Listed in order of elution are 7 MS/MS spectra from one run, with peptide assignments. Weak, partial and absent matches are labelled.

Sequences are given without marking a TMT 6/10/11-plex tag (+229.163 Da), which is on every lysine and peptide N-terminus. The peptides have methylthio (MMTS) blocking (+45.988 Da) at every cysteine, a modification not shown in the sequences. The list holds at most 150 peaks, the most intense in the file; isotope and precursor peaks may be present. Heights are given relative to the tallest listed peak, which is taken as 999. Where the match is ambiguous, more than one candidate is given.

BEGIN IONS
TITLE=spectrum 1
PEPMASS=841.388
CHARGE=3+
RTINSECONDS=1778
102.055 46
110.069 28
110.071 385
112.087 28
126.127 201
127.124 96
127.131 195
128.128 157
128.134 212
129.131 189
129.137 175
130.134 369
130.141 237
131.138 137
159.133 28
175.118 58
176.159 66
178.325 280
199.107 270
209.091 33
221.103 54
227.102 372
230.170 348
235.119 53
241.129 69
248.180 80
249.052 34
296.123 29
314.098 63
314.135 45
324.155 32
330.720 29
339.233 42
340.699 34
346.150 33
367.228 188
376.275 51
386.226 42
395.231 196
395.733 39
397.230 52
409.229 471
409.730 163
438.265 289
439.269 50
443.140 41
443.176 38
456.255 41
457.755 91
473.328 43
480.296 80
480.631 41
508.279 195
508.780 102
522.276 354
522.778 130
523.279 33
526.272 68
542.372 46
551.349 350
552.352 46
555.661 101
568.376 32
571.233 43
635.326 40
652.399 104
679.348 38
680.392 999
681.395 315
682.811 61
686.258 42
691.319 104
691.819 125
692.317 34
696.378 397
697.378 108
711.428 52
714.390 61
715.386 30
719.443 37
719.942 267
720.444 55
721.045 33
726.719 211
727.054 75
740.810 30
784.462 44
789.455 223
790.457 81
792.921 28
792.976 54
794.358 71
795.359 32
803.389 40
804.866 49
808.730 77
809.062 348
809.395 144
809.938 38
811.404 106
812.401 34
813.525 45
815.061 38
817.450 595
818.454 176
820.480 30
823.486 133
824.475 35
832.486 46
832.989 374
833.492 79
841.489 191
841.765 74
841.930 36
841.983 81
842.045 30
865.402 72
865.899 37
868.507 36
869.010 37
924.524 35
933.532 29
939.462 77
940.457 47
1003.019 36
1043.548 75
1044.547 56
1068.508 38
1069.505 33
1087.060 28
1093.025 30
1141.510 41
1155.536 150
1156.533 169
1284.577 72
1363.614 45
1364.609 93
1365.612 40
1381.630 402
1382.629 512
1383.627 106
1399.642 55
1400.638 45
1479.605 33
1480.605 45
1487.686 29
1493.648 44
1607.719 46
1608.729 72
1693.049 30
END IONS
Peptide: HALEHPEPES[Phospho]EQNGLERPGS
Certainty: 85%
Lower-ranked matches: something else, 15%
Measured neutral mass: 2521.142 Da | Residues whose order the peaks leave open: P8-E9, S10-S20
Interpreted peaks: 102.055: Imm-E, 110.071: Imm-H, 112.087: Imm-R-NH3, 126.127: reporter ion, 127.124: reporter ion, 127.131: reporter ion, 128.128: reporter ion, 128.134: reporter ion, 129.131: reporter ion, 129.137: reporter ion, 130.134: reporter ion, 130.141: reporter ion, 131.138: reporter ion, 199.107: PE-CO internal, 209.091: PE-H2O internal, 227.102: PE internal, 230.170: cleaved tag, 235.119: HP internal, 324.155: PEP internal, 339.233: a1, 340.699: b4(2+), 367.228: b1, 409.229: b5(2+), 409.730: b5(2+) iso1, 438.265: b2, 439.269: b2 iso1, 456.255: GLER internal, 457.755: b6(2+), 522.276: b7(2+), 522.778: b7(2+) iso1, 523.279: b7(2+) iso2, 551.349: b3, 552.352: b3 iso1, 635.326: b9(2+), 652.399: a4, 680.392: b4, 681.395: b4 iso1, 691.319: y13-H3PO4(2+), 691.819: y13-H3PO4(2+) iso1, 692.317: y13-H3PO4(2+) iso2, 789.455: a5, 790.457: a5 iso1, 808.730: p-H3PO4(3+), 811.404: y8-H2O, 812.401: y8-H2O iso1, 817.450: b5, 818.454: b5 iso1, 939.462: y9-H2O, 940.457: y9-H2O iso1, 1043.548: b7, 1044.547: b7 iso1, 1068.508: y10-H2O, 1069.505: y10-H2O iso1, 1155.536: y11-H3PO4, 1156.533: y11-H3PO4 iso1, 1284.577: y12-H3PO4, 1381.630: y13-H3PO4, 1382.629: y13-H3PO4 iso1, 1383.627: y13-H3PO4 iso2, 1479.605: y13, 1480.605: y13 iso1, 1607.719: y15-H3PO4, 1608.729: y15-H3PO4 iso1

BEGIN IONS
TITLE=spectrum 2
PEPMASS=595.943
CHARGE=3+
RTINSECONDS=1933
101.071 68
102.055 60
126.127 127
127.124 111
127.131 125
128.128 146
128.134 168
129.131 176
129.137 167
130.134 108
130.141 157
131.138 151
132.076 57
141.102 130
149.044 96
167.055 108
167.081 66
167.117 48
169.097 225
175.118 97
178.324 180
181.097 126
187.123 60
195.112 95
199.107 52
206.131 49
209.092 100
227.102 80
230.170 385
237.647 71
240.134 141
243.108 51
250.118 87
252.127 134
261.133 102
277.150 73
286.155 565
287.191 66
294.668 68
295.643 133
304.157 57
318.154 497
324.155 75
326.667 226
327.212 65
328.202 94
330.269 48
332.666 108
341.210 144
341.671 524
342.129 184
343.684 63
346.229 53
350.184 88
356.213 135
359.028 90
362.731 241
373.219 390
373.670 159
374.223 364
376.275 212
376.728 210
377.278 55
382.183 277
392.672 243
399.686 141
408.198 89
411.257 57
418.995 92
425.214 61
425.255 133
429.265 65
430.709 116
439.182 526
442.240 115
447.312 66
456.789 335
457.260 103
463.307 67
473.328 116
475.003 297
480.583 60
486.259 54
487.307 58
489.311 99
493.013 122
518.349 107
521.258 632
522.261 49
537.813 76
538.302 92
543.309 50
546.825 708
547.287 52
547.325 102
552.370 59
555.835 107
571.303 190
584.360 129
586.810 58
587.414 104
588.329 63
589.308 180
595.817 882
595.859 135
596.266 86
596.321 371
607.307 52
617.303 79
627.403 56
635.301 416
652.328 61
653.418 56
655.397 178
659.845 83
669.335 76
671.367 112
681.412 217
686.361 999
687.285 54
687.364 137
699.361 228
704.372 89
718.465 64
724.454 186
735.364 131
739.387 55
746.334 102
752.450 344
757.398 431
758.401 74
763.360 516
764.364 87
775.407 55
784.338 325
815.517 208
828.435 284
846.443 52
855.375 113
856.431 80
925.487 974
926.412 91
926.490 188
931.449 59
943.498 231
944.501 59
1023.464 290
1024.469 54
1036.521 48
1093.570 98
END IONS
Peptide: GSM[Oxidation]NQPAAPFS[Phospho]PTR
Certainty: 99%
Measured neutral mass: 1784.807 Da | Residues whose order the peaks leave open: S2-M3, F10-S11, P12-T13
Interpreted peaks: 101.071: Imm-Q, 126.127: reporter ion, 127.124: reporter ion, 127.131: reporter ion, 128.128: reporter ion, 128.134: reporter ion, 129.131: reporter ion, 129.137: reporter ion, 130.134: reporter ion, 130.141: reporter ion, 131.138: reporter ion, 175.118: y1, 230.170: cleaved tag, 240.134: PAA internal, 287.191: b1, 343.684: y6-H3PO4(2+), 346.229: a2, 356.213: b2-H2O, 373.219: y3, 392.672: y6(2+), 442.240: y4-H3PO4, 457.260: b3-CH4SO, 521.258: b3, 522.261: b3 iso1, 571.303: b4-CH4SO, 589.308: y5-H3PO4, 607.307: a4, 635.301: b4, 686.361: y6-H3PO4, 687.285: y5, 687.364: y6-H3PO4 iso1, 699.361: b5-CH4SO, 735.364: a5, 746.334: b5-NH3, 757.398: y7-H3PO4, 758.401: y7-H3PO4 iso1, 763.360: b5, 764.364: b5 iso1, 784.338: y6, 828.435: y8-H3PO4, 855.375: y7, 925.487: y9-H3PO4, 926.412: y8, 926.490: y9-H3PO4 iso1, 931.449: b7, 1023.464: y9, 1024.469: y9 iso1

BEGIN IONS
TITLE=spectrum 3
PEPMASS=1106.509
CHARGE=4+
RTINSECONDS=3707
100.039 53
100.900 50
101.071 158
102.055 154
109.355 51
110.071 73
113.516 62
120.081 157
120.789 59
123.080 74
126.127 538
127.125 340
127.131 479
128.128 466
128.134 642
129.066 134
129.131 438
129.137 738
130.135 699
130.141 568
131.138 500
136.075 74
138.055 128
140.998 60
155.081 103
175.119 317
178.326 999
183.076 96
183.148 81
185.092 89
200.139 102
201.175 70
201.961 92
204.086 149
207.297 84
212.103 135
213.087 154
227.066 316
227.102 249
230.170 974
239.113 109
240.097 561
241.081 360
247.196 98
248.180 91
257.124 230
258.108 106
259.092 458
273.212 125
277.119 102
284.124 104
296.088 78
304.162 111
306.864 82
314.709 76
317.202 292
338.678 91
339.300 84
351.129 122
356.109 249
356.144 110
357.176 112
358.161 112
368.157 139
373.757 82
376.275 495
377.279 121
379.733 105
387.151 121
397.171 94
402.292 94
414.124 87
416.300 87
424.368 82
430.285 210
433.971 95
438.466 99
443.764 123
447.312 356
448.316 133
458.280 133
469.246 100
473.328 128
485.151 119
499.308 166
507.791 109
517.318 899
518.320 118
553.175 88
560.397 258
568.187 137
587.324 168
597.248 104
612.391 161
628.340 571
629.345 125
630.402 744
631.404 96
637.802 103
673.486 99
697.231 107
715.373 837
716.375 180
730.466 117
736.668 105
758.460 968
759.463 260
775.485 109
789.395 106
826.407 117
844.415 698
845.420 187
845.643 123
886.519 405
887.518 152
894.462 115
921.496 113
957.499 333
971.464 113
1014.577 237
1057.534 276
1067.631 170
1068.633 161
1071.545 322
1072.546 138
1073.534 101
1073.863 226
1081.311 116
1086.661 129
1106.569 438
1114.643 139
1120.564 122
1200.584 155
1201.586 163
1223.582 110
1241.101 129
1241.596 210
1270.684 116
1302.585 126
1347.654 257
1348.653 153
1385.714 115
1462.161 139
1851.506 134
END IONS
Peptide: SLSLQQQQQDGDN[Deamidated]GDS[Phospho]SKSTETSDFENIESPLNER
Certainty: 20%
Lower-ranked matches: SLSLQQQQQDGDNGDSSKSTETS[Phospho]DFENIESPLNER picked at isotope +1, 15%; SLSLQQQQQDGDNGDSSKS[Phospho]TETSDFENIESPLNER picked at isotope +1, 10%; SLSLQQQQQDGDNGDSS[Phospho]KSTETSDFENIESPLNER picked at isotope +1, 10%; something else, 45%
Measured neutral mass: 4422.007 Da
Interpreted peaks (top candidate): 101.071: Imm-Q, 102.055: Imm-E, 120.081: Imm-F, 126.127: reporter ion, 127.125: reporter ion, 127.131: reporter ion, 128.128: reporter ion, 128.134: reporter ion, 129.131: reporter ion, 129.137: reporter ion, 130.135: reporter ion, 130.141: reporter ion, 131.138: reporter ion, 175.119: y1, 230.170: cleaved tag, 304.162: y2, 317.202: b1, 357.176: ENI internal, 402.292: a2, 430.285: b2, 499.308: b3-H2O, 517.318: b3, 518.320: b3 iso1, 612.391: b4-H2O, 628.340: y5, 629.345: y5 iso1, 630.402: b4, 631.404: b4 iso1, 715.373: y6, 716.375: y6 iso1, 730.466: a5, 758.460: b5, 759.463: b5 iso1, 826.407: y7-H2O, 844.415: y7, 845.420: y7 iso1, 886.519: b6, 887.518: b6 iso1, 957.499: y8, 1014.577: b7, 1071.545: y9, 1072.546: y9 iso1, 1200.584: y10, 1201.586: y10 iso1, 1241.101: y20-H3PO4(2+), 1241.596: y20-H3PO4(2+) iso1, 1270.684: b9, 1347.654: y11, 1348.653: y11 iso1, 1385.714: b10

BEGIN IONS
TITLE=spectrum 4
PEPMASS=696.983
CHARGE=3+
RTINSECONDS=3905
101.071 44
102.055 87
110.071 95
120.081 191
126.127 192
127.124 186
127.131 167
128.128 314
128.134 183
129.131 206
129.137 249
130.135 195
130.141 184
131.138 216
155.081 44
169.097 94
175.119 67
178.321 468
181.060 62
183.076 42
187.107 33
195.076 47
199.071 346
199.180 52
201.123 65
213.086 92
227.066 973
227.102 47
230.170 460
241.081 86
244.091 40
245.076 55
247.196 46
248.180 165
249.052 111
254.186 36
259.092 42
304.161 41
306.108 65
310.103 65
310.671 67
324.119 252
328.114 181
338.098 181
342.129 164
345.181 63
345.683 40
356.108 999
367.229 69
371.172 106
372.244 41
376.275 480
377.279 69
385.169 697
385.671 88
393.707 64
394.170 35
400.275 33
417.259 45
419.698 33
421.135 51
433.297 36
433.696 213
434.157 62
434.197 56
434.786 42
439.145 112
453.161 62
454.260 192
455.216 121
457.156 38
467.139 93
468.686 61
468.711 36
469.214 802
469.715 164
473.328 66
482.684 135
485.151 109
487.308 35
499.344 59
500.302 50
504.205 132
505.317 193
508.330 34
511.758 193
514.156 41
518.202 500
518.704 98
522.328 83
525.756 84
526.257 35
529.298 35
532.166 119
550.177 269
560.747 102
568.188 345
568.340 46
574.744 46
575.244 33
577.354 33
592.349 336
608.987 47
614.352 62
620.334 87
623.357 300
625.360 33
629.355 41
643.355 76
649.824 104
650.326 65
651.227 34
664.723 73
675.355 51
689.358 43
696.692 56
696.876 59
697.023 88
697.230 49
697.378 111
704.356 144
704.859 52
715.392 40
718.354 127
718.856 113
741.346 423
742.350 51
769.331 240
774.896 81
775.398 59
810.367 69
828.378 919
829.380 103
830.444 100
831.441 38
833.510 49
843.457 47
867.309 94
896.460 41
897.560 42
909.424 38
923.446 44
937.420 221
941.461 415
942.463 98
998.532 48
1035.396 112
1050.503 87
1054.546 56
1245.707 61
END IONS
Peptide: HSPS[Phospho]CPAIISCSEK
Certainty: 90%
Lower-ranked matches: HS[Phospho]PSCPAIISCSEK, 5%
The doubt is over which residue is modified.
Measured neutral mass: 2087.927 Da | Residues whose order the peaks leave open: P3-C5
Interpreted peaks (top candidate): 102.055: Imm-E, 110.071: Imm-H, 126.127: reporter ion, 127.124: reporter ion, 127.131: reporter ion, 128.128: reporter ion, 128.134: reporter ion, 129.131: reporter ion, 129.137: reporter ion, 130.135: reporter ion, 130.141: reporter ion, 131.138: reporter ion, 169.097: PA internal, 201.123: IS internal, 230.170: cleaved tag, 310.671: b4-H3PO4(2+), 367.229: b1, 376.275: y1, 377.279: y1 iso1, 385.169: b5-H3PO4(2+), 385.671: b5-H3PO4(2+) iso1, 433.696: b6-H3PO4(2+), 434.157: b5(2+), 434.197: b6-H3PO4(2+) iso1, 454.260: b2, 469.214: b7-H3PO4(2+), 469.715: b7-H3PO4(2+) iso1, 482.684: b6(2+), 487.308: y2-H2O, 505.317: y2, 518.202: b7(2+), 518.704: b7(2+) iso1, 525.756: b8-H3PO4(2+), 526.257: b8-H3PO4(2+) iso1, 574.744: b8(2+), 575.244: b8(2+) iso1, 592.349: y3, 620.334: b4-H3PO4, 741.346: y4, 742.350: y4 iso1, 769.331: b5-H3PO4, 810.367: y5-H2O, 828.378: y5, 829.380: y5 iso1, 867.309: b5, 923.446: y6-H2O, 937.420: b7-H3PO4, 941.461: y6, 942.463: y6 iso1, 1035.396: b7, 1050.503: b8-H3PO4, 1054.546: y7

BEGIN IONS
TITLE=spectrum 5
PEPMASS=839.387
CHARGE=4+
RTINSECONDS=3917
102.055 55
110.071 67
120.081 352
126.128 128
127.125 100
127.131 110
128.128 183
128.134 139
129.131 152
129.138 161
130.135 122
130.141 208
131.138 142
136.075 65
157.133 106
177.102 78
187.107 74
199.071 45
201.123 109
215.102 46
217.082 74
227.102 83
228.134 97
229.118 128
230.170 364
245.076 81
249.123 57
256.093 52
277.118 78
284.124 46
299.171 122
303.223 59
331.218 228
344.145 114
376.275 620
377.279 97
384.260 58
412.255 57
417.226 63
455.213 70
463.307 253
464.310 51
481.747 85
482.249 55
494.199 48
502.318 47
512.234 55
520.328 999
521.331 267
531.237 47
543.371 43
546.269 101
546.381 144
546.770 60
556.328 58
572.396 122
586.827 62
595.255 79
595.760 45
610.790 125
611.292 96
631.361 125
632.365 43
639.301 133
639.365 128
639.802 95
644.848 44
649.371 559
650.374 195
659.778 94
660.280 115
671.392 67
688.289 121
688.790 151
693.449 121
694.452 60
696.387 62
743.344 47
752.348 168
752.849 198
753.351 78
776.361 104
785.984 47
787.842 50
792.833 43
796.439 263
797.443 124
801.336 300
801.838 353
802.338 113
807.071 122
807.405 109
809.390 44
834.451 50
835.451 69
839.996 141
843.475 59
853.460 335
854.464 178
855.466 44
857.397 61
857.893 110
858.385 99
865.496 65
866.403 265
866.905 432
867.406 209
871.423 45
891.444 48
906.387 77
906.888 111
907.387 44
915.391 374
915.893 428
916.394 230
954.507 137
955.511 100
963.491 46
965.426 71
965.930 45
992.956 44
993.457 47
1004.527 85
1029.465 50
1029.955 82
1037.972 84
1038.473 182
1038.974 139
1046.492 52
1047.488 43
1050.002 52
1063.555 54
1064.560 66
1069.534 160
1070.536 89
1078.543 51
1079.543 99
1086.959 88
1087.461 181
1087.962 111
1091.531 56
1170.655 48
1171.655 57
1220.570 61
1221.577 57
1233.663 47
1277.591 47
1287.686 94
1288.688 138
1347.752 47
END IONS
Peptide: TPGAT[Phospho]GHEEEGPQ[Deamidated]LDVEDLNTGFEGSK picked at isotope +1
Certainty: 90%
Measured neutral mass: 3353.519 Da (M+1 peak) | Residues whose order the peaks leave open: P2-A4, T5-E9, P12-Q13, L14-D15, V16-D18, L19-N20
Interpreted peaks: 102.055: Imm-E, 110.071: Imm-H, 120.081: Imm-F, 126.128: reporter ion, 127.125: reporter ion, 127.131: reporter ion, 128.128: reporter ion, 128.134: reporter ion, 129.131: reporter ion, 129.138: reporter ion, 130.135: reporter ion, 130.141: reporter ion, 131.138: reporter ion, 187.107: DV-CO internal, 201.123: LD-CO internal, 215.102: DV internal, 217.082: ED-CO internal, 227.102: PQ[Deamidated] internal, 228.134: LN internal, 229.118: LD internal, 230.170: cleaved tag, 245.076: ED internal, 249.123: FE-CO internal, 277.118: FE internal, 284.124: EGP internal, 303.223: a1, 331.218: b1, 344.145: DVE internal, 376.275: y1, 377.279: y1 iso1, 417.226: b7-H3PO4(2+), 455.213: PQ[Deamidated]LD internal, 463.307: y2, 464.310: y2 iso1, 481.747: b8-H3PO4(2+), 482.249: b8-H3PO4(2+) iso1, 502.318: y3-H2O, 520.328: y3, 521.331: y3 iso1, 546.269: b9-H3PO4(2+), 546.770: b9-H3PO4(2+) iso1, 556.328: b4, 595.255: b9(2+), 595.760: b9(2+) iso1, 610.790: b10-H3PO4(2+), 611.292: b10-H3PO4(2+) iso1, 631.361: y4-H2O, 632.365: y4-H2O iso1, 639.301: b11-H3PO4(2+), 639.365: b5-H3PO4, 639.802: b11-H3PO4(2+) iso1, 649.371: y4, 650.374: y4 iso1, 659.778: b10(2+), 660.280: b10(2+) iso1, 688.289: b11(2+), 688.790: b11(2+) iso1, 696.387: b6-H3PO4, 752.348: b13-H3PO4(2+), 752.849: b13-H3PO4(2+) iso1, 753.351: b13-H3PO4(2+) iso2, 796.439: y5, 797.443: y5 iso1, 801.336: b13(2+), 801.838: b13(2+) iso1, 802.338: b13(2+) iso2, 835.451: y6-H2O, 853.460: y6, 854.464: y6 iso1, 855.466: y6 iso2, 866.403: b15-H3PO4(2+), 866.905: b15-H3PO4(2+) iso1, 867.406: b15-H3PO4(2+) iso2, 906.387: b15-H2O(2+), 906.888: b15-H2O(2+) iso1, 907.387: b15-H2O(2+) iso2, 915.391: b15(2+), 915.893: b15(2+) iso1, 916.394: b15(2+) iso2, 954.507: y7, 955.511: y7 iso1, 1037.972: b18-H3PO4(2+), 1038.473: b18-H3PO4(2+) iso1, 1038.974: b18-H3PO4(2+) iso2, 1086.959: b18(2+), 1087.461: b18(2+) iso1, 1087.962: b18(2+) iso2, 1091.531: b9-H3PO4, 1220.570: b10-H3PO4, 1221.577: b10-H3PO4 iso1, 1277.591: b11-H3PO4

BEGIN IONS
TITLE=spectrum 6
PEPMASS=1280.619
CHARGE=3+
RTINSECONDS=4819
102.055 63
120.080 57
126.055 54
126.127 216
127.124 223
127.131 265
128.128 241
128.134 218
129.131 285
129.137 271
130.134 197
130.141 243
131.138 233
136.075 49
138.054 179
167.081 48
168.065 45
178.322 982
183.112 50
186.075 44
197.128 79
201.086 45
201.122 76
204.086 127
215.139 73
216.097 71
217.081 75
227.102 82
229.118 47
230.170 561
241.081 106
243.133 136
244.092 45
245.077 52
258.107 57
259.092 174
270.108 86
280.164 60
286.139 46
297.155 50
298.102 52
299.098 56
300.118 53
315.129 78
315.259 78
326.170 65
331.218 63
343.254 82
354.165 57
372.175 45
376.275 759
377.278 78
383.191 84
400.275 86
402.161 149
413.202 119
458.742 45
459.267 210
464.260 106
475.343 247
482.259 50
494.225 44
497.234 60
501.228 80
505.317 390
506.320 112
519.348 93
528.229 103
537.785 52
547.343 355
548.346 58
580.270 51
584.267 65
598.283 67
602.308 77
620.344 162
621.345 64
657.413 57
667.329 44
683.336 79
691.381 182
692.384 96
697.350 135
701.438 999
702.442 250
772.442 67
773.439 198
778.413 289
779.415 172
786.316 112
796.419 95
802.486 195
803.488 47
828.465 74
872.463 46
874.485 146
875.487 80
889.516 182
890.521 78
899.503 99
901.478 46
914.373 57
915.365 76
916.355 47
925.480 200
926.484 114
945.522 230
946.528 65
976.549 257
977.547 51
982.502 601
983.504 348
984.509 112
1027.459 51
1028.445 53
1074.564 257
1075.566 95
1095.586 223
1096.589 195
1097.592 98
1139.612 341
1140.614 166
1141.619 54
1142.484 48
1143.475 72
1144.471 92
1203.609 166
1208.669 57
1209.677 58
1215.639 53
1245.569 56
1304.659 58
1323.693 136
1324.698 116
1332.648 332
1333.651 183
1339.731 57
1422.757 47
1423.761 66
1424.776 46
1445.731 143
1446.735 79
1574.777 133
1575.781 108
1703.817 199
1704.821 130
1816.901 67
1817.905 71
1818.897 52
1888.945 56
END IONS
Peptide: IGFPETAEEELEEIAS[Phospho]ENSDSIYSSTPEVK picked at isotope +1
Certainty: 45%
Lower-ranked matches: IGFPETAEEELEEIASENS[Phospho]DSIYSSTPEVK picked at isotope +1, 40%; IGFPETAEEELEEIAS[Phospho]EN[Deamidated]SDSIYSSTPEVK, 10%; IGFPETAEEELEEIASENSDS[Phospho]IYSSTPEVK picked at isotope +1, 5%
Measured neutral mass: 3838.835 Da (M+1 peak)
Interpreted peaks (top candidate): 102.055: Imm-E, 120.080: Imm-F, 126.127: reporter ion, 127.124: reporter ion, 127.131: reporter ion, 128.128: reporter ion, 128.134: reporter ion, 129.131: reporter ion, 129.137: reporter ion, 130.134: reporter ion, 130.141: reporter ion, 131.138: reporter ion, 136.075: Imm-Y, 230.170: cleaved tag, 286.139: STP internal, 315.259: a1, 326.170: PEV internal, 343.254: b1, 354.165: EEL-H2O internal, 372.175: EEL internal, 376.275: y1, 377.278: y1 iso1, 400.275: b2, 475.343: y2, 519.348: a3, 528.229: PETAE internal, 547.343: b3, 548.346: b3 iso1, 701.438: y4, 702.442: y4 iso1, 773.439: b5, 802.486: y5, 803.488: y5 iso1, 874.485: b6, 875.487: b6 iso1, 889.516: y6, 890.521: y6 iso1, 945.522: b7, 946.528: b7 iso1, 976.549: y7, 977.547: y7 iso1, 1074.564: b8, 1075.566: b8 iso1, 1139.612: y8, 1140.614: y8 iso1, 1141.619: y8 iso2, 1203.609: b9, 1245.569: y20-NH3(2+), 1304.659: a10, 1332.648: b10, 1333.651: b10 iso1, 1339.731: y10, 1445.731: b11, 1446.735: b11 iso1, 1574.777: b12, 1575.781: b12 iso1, 1703.817: b13, 1704.821: b13 iso1, 1816.901: b14, 1817.905: b14 iso1, 1818.897: b14 iso2

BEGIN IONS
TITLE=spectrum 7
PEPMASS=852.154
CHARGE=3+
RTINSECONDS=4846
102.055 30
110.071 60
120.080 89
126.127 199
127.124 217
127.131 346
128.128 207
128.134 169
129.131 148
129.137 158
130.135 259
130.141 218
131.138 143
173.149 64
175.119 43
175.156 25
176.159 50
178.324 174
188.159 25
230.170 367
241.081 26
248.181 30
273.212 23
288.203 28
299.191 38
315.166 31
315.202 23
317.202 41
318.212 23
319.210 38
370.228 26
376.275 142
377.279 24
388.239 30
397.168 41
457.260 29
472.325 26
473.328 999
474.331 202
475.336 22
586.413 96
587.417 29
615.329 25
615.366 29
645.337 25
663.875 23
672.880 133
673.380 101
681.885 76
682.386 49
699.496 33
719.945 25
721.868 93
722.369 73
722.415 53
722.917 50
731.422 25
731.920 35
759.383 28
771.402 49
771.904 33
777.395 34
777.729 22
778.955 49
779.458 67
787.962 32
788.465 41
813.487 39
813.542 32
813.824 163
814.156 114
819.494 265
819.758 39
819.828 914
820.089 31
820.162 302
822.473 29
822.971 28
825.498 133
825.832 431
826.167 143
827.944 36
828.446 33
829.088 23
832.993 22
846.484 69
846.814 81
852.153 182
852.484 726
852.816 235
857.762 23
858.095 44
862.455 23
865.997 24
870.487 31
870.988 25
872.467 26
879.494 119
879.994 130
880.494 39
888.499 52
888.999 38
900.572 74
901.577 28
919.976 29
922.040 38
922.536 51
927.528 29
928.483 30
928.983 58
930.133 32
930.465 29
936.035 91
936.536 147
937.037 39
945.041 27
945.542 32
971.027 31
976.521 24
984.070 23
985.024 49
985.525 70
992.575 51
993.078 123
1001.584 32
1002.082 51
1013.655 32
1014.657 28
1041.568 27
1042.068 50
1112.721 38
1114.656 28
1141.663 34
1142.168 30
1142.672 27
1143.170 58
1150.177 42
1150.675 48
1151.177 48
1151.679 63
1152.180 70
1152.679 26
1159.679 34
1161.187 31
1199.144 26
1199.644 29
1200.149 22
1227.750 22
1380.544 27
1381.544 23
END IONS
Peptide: SAS[Phospho]STNLKDVLSNLIPK
Certainty: 45%
Lower-ranked matches: SASS[Phospho]TNLKDVLSNLIPK, 30%; SASST[Phospho]NLKDVLSNLIPK, 15%; S[Phospho]ASSTNLKDVLSNLIPK, 5%
The doubt is over which residue is modified.
Measured neutral mass: 2553.440 Da
Interpreted peaks (top candidate): 126.127: reporter ion, 127.124: reporter ion, 127.131: reporter ion, 128.128: reporter ion, 128.134: reporter ion, 129.131: reporter ion, 129.137: reporter ion, 130.135: reporter ion, 130.141: reporter ion, 131.138: reporter ion, 230.170: cleaved tag, 315.166: LSN internal, 317.202: b1, 370.228: b2-H2O, 376.275: y1, 377.279: y1 iso1, 388.239: b2, 457.260: b3-H3PO4, 473.328: y2, 474.331: y2 iso1, 475.336: y2 iso2, 586.413: y3, 587.417: y3 iso1, 615.366: b8-H3PO4(2+), 645.337: b5-H3PO4, 672.880: b9-H3PO4(2+), 673.380: b9-H3PO4(2+) iso1, 699.496: y4, 721.868: b9(2+), 722.369: b9(2+) iso1, 722.415: b10-H3PO4(2+), 722.917: b10-H3PO4(2+) iso1, 759.383: b6-H3PO4, 771.402: b10(2+), 771.904: b10(2+) iso1, 778.955: b11-H3PO4(2+), 779.458: b11-H3PO4(2+) iso1, 813.542: y5, 819.494: p-H3PO4(3+), 822.473: b12-H3PO4(2+), 822.971: b12-H3PO4(2+) iso1, 827.944: b11(2+), 828.446: b11(2+) iso1, 846.484: p-NH3(3+), 846.814: p-NH3(3+) iso1, 852.153: p(3+), 862.455: b12-H2O(2+), 872.467: b7-H3PO4, 879.494: b13-H3PO4(2+), 879.994: b13-H3PO4(2+) iso1, 880.494: b13-H3PO4(2+) iso2, 900.572: y6, 901.577: y6 iso1, 919.976: b13-NH3(2+), 928.483: b13(2+), 928.983: b13(2+) iso1, 936.035: b14-H3PO4(2+), 936.536: b14-H3PO4(2+) iso1, 937.037: b14-H3PO4(2+) iso2, 985.024: b14(2+), 985.525: b14(2+) iso1, 992.575: b15-H3PO4(2+), 1013.655: y7, 1014.657: y7 iso1, 1041.568: b15(2+), 1042.068: b15(2+) iso1, 1112.721: y8, 1227.750: y9

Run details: Biological source: Mus musculus. Cleaved with trypsin. Mass spectrometer used: Orbitrap Fusion Lumos.